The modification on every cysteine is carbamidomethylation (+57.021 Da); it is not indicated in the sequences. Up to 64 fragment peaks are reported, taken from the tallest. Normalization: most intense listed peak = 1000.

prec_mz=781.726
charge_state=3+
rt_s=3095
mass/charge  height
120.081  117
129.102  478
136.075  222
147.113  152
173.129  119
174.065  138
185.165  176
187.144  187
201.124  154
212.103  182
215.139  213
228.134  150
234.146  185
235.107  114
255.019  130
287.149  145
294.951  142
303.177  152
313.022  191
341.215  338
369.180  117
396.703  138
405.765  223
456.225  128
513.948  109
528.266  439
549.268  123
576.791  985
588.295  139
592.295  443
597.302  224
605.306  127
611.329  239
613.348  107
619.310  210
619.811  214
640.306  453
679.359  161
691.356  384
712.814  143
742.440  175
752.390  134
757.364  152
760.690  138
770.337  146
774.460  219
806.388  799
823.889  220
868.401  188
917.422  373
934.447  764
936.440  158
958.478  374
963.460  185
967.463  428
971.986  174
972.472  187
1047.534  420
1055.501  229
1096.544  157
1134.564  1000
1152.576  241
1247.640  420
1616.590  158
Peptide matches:
1) GNKEPNPMVQLSIQDVTQESK isolated at M+1	fairly confident, 90%
Elemental formula: C98H164N28O36S; Theoretical neutral mass: 2341.1584 Da; Explained intensity: 42%; Cleavages seen: 13 of 20; Protein match: Extended synaptotagmin-1 (ESYT1, Q9BSJ8); Location: 495-515; Organism: Homo sapiens; Measured neutral mass: 2342.156 Da (M+1 peak); Order not shown by the fragments: G1-N6, T17-E19
Identified fragments:
129.102 → y1-H2O+
147.113 → y1+
234.146 → y2+
369.180 → b7++
456.225 → int(PMVQ)
592.295 → y5+
640.306 → b6+
679.359 → y12-H2O++
691.356 → y6+
806.388 → y7+
868.401 → b8+
917.422 → y8-NH3+
934.447 → y8+
967.463 → b9+
1047.534 → y9+
1134.564 → y10+
1247.640 → y11+

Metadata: The analysed material came from Homo sapiens. Proteins were subjected to digestion with trypsin. Fragmentation used: HCD.